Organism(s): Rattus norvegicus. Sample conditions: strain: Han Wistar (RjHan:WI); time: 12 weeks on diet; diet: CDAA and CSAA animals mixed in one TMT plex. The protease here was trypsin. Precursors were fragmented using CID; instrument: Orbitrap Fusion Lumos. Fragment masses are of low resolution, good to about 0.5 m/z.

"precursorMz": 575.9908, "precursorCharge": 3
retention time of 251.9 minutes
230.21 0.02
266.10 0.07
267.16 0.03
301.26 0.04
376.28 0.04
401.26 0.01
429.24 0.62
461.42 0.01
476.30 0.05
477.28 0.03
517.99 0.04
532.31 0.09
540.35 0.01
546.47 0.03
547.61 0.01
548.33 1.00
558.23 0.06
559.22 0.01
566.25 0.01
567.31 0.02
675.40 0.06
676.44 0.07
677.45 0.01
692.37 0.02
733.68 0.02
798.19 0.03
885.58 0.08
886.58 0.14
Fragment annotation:
  692.37 y7
  517.99 b8(2+)
  546.47 b9(2+)
  733.68 b13(2+)
  798.19 b14(2+)
Proposed peptide: (+229.16)-SYIITGGLGGFGLEL
Match confidence: 60%